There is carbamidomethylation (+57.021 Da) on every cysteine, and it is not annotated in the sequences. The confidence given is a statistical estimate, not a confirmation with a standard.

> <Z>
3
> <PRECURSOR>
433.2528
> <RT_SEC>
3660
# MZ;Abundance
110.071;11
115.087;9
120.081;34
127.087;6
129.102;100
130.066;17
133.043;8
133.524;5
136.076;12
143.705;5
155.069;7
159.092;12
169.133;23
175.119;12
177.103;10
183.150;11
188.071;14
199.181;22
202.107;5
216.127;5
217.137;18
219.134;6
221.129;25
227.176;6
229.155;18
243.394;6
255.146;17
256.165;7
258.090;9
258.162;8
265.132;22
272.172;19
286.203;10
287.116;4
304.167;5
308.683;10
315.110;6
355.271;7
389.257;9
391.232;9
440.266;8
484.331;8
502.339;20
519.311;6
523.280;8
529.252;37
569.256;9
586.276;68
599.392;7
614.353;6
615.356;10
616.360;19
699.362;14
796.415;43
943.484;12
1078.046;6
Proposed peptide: LLKFPLGPCPR
Assignment confidence: 99%
Formula: C61H100N16O13S
Calculated monoisotopic mass: 1296.7376 Da
Precursor error: -0.8 ppm
Intensity explained: 49%
Cleavages seen: 8 of 10
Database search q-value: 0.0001
Neutral mass: 1296.737 Da
Residues whose order the peaks leave open: P8-C9
Peaks accounted for: 175.12 is y1, 272.17 is y2, 529.25 is y4, 265.13 is y4++, 586.28 is y5, 699.36 is y6, 796.42 is y7, 943.48 is y8, 227.18 is b2, 355.27 is b3, 502.34 is b4, 599.39 is b5, 255.15 is y2-NH3, 569.26 is y5-NH3, 169.13 is b3-H2O++, 484.33 is b4-H2O, 199.18 is a2, 258.09 is PC internal, 389.26 is LKF internal, 120.08 is immonium F, 133.04 is immonium C(cam)

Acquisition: This sample is of Homo sapiens origin. Proteins were cut into peptides with trypsin. Dissociation method: HCD.